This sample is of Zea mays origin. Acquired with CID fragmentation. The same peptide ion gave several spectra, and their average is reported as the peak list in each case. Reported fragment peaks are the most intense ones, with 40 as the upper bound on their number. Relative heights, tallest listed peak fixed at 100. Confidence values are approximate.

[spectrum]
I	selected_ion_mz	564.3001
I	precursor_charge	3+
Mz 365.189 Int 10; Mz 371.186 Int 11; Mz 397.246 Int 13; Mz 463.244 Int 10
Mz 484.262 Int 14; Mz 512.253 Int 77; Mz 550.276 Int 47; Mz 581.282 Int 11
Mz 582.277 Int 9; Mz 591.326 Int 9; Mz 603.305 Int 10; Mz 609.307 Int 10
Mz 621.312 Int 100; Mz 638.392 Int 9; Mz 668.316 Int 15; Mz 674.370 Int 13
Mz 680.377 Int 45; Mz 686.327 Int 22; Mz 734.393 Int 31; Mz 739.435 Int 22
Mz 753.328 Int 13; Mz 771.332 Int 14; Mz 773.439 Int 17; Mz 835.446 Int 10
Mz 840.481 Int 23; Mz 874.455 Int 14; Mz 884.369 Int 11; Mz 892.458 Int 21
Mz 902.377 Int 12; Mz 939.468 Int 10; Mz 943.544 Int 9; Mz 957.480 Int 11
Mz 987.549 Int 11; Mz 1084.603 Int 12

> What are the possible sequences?
QELIDSLGTIASSGTAK
Probability: 0.99

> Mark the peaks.
463.244: y5
550.276: y6
621.312: y7
734.393: y8
835.446: y9
892.458: y10
371.186: b3
484.262: b4
686.327: b6
957.480: b9
603.305: y7-H2O
874.455: y10-H2O
987.549: y11-H2O
581.282: b5-H2O
582.277: b5-NH3
668.316: b6-H2O
939.468: b9-H2O

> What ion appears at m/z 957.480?
The peak at m/z 957.480 comes from b9, that is, the first 9 residues (QELIDSLGT), charge 1+.

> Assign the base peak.
The peak at m/z 621.312 is assigned to y7, which represents the last 7 residues (ASSGTAK), charge 1+.